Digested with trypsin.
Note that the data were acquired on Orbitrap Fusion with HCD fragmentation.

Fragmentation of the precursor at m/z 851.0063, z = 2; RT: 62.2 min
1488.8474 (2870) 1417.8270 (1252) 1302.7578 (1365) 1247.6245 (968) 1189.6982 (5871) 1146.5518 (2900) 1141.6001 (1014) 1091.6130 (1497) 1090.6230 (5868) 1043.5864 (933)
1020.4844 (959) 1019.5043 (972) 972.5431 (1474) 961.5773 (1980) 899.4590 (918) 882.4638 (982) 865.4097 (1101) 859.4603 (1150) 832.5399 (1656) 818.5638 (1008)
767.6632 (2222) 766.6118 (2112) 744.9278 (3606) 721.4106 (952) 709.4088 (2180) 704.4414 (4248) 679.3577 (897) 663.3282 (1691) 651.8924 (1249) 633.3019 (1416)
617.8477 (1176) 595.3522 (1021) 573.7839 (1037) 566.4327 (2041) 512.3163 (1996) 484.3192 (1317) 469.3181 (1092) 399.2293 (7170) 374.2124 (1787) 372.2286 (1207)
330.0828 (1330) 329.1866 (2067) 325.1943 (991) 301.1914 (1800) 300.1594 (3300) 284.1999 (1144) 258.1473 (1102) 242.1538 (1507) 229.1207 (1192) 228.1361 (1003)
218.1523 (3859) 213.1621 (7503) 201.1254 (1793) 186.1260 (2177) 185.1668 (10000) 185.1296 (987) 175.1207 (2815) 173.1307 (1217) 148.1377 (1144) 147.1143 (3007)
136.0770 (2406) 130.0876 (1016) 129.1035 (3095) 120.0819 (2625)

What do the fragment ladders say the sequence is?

Precursor at m/z 851.0063 and 2+, hence neutral mass 1699.998 Da.

The y series is read from the C-terminus and starts from water plus a proton (19.018):
y1 147.1143: +128.0965 = K
y2 218.1523: +71.0380 = A
y? 704.4414: +486.2891 = a gap of unknown composition
y? 832.5399: +128.0985 = K
y? 961.5773: +129.0374 = E
y? 1090.6230: +129.0457 = E
y? 1189.6982: +99.0752 = V
y? 1488.8474: +299.1492 = perhaps L/I + W (order unknown)
What is left from the last y ion to MH+: 212.16 = perhaps L/I + V (order unknown)

Reading the b ions from the N-terminus, with a proton (1.007) as the start:
b2 213.1621: +212.1548 = perhaps L/I + V (order unknown)
b3 284.1999: +71.0378 = A
b4 399.2293: +115.0294 = D
b5 512.3163: +113.0870 = L/I

That gives <212.1548>ADLVEEK<486.2891>AK; these steps do not settle the rest. I and L are not distinguished.

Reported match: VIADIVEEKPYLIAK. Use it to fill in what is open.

212.1548 Da is VI, whose residues add up to 212.152.
486.2891 Da is PYLI, whose residues add up to 486.284.
Calculated mass 1699.976 Da; observed 1699.998 Da.

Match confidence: high
Ion assignments: 147.11 = y1; 218.15 = y2; 704.44 = y6; 832.54 = y7; 961.58 = y8; 1090.62 = y9; 1189.70 = y10; 595.35 = y10++; 651.89 = y11++; 709.41 = y12++; 1488.85 = y13; 744.93 = y13++; 213.16 = b2; 284.20 = b3; 399.23 = b4; 512.32 = b5; 129.10 = y1-H2O; 130.09 = y1-NH3; 201.13 = y2-NH3; 185.17 = a2; 484.32 = a5; 185.13 = int(IA); 229.12 = int(DI); 258.15 = int(EK); 300.16 = int(IAD); 374.21 = int(PYL); 136.08 = immonium Y